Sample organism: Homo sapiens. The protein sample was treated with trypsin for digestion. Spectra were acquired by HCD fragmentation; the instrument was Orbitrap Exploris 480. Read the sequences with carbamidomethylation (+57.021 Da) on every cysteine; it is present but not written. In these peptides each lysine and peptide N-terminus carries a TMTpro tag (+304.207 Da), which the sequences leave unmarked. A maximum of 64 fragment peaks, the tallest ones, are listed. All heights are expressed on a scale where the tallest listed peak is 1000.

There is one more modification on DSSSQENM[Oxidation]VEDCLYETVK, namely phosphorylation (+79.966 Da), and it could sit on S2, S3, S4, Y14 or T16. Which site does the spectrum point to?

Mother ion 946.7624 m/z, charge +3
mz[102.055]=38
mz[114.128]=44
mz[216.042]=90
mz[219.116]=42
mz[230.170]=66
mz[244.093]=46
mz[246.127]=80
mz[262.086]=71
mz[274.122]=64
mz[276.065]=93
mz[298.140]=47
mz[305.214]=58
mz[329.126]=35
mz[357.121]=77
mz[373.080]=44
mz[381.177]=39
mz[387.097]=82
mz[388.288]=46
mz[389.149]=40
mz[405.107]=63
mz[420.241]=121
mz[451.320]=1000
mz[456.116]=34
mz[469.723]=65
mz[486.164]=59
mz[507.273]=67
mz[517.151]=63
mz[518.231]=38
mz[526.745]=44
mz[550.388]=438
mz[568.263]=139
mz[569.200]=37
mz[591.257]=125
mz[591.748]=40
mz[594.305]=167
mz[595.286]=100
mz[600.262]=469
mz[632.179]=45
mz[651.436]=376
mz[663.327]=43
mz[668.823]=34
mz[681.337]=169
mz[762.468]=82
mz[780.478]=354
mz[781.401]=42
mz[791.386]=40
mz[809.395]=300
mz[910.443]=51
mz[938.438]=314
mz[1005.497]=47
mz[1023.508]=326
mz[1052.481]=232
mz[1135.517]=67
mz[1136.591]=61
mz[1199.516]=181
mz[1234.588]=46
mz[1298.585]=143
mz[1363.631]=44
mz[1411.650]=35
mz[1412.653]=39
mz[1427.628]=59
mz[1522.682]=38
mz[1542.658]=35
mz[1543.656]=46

Supporting ion data: y3 at 651.436 and y4 at 780.478. Fit: Y14, not T16. The fragment evidence, b5 at 809.395, b6 at 938.438 and y5 at 1023.508, agrees with Y14 but not with S4. Placement on Y14 fits b5 at 809.395, b6 at 938.438 and y5 at 1023.508; placement on S3 does not. The modification is assigned to Y14: DSSSQENM[Oxidation]VEDCLY[Phospho]ETVK.

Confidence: 99%
Peak assignments:
  451.320 y1
  550.388 y2
  651.436 y3
  780.478 y4
  1023.508 y5
  938.438 b6
  809.395 b5
  1052.481 b7
  1199.516 b8
  681.337 b4
  594.305 b3
  1298.585 b9
  420.241 b1
  276.065 int. DC
  216.042 Y(ph) immonium
  762.468 y4-H2O
  387.097 int. EDC-H2O
  246.127 int. CL-CO
  357.121 int. LY[Phospho]
  262.086 int. NM[Oxidation]
  507.273 b2
  1135.517 b8-CH4SO
  274.122 int. CL
  405.107 int. EDC
  517.151 int. CLY[Phospho]
  1136.591 y6
  486.164 int. LY[Phospho]E
  1427.628 b10
  305.214 whole tag
  910.443 a6
  1005.497 y5-H2O
  1234.588 b9-CH4SO
  244.093 int. EN
  1543.656 b11 M+1
  632.179 int. DCLY[Phospho]
  373.080 int. Y[Phospho]E
  1363.631 b10-CH4SO
  663.327 b4-H2O
  781.401 a5
  791.386 b5-H2O
  389.149 int. DCL
  1412.653 y8 M+1
  1522.682 y9-H2O
  102.055 E immonium
  1411.650 y8
  1542.658 b11
  329.126 int. LY[Phospho]-CO